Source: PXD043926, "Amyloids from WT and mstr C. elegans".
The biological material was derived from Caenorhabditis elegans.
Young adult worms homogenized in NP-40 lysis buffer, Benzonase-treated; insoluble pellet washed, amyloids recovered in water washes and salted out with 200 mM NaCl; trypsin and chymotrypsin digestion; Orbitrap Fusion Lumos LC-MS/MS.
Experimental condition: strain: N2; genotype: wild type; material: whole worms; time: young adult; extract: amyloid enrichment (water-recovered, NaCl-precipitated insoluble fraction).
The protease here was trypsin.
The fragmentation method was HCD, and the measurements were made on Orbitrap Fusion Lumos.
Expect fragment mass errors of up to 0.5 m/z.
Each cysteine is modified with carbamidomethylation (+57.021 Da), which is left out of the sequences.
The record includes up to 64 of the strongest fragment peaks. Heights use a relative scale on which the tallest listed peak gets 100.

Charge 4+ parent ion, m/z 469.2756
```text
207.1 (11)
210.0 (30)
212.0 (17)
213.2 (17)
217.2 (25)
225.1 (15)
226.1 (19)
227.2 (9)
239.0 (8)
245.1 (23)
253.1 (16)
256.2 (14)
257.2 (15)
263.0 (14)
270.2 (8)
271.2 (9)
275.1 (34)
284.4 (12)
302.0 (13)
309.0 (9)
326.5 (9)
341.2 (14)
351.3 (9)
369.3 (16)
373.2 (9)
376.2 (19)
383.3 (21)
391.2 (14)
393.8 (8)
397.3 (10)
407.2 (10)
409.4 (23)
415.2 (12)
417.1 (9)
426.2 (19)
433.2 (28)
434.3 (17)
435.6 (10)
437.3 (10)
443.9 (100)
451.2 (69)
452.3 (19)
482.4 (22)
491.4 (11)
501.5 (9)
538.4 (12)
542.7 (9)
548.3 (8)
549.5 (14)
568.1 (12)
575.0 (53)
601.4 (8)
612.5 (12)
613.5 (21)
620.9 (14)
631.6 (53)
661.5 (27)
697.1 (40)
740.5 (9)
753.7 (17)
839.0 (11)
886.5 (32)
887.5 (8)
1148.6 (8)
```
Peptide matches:
1. VVGILMIFDPKLSADKK (0.99)
Mods: none; Formula: C87H148N20O23S; Calculated mass: 1873.0747 Da; Precursor error: -0.7 ppm; Explained intensity: 43%; Bond coverage: 10 of 16; Protein: Secreted protein (perm-2, O44145); Species: Caenorhabditis elegans; Observed mass: 1873.073 Da; Order not shown by the fragments: V1-G3, P10-K11, S13-D15
Labelled peaks: {"275.1": "y2", "548.3": "y5", "661.5": "y6", "886.5": "y8", "443.9": "y8++", "501.5": "y9++", "1148.6": "y10", "575.0": "y10++", "631.6": "y11++", "697.1": "y12++", "753.7": "y13++", "256.2": "b3", "369.3": "b4", "482.4": "b5", "613.5": "b6", "437.3": "b8++", "257.2": "y2-H2O", "373.2": "y3-NH3", "351.3": "b4-H2O", "887.5": "y8 isotope"}